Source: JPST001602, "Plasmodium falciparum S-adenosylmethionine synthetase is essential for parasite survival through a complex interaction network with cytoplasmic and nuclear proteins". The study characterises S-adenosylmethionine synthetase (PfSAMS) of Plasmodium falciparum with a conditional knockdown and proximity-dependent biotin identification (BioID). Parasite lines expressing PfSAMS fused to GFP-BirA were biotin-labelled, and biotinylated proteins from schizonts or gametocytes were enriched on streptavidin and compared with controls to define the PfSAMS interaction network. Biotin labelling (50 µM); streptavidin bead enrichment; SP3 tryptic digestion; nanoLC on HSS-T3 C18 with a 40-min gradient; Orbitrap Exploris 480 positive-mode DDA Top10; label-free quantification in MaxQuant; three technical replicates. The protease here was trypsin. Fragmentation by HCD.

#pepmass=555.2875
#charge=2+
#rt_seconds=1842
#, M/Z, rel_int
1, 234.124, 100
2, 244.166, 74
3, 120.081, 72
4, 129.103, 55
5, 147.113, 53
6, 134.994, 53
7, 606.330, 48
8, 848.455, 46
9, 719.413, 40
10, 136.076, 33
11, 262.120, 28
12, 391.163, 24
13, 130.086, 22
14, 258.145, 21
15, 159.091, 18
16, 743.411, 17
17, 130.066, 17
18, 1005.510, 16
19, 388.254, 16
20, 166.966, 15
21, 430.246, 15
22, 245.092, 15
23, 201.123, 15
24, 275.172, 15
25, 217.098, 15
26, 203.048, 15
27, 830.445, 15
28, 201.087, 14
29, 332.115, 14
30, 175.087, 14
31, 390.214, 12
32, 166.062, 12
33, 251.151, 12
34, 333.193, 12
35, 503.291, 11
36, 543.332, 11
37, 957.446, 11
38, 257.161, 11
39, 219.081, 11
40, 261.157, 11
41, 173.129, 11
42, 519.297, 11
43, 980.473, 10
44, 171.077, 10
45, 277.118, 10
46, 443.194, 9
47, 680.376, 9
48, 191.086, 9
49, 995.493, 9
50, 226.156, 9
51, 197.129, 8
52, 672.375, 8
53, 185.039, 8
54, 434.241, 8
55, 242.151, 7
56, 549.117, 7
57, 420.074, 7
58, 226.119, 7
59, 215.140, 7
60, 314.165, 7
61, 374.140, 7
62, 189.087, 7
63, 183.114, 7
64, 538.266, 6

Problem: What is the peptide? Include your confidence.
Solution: NFEISMLQK 99%

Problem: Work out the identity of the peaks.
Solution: 120.081 (imm(F)), 129.103 (y1-H2O), 130.086 (y1-NH3), 147.113 (y1), 173.129 (int(IS-CO)), 183.114 (int(IS-H2O)), 191.086 (int(SM-CO)), 201.123 (int(IS)), 219.081 (int(SM)), 234.124 (a2), 242.151 (int(LQ)), 245.092 (b2-NH3), 257.161 (y2-H2O), 258.145 (y2-NH3), 262.120 (b2), 275.172 (y2), 277.118 (int(FE)), 374.140 (b3-NH3), 388.254 (y3), 391.163 (b3), 519.297 (y4), 606.330 (y5), 719.413 (y6), 830.445 (y7-H2O), 848.455 (y7)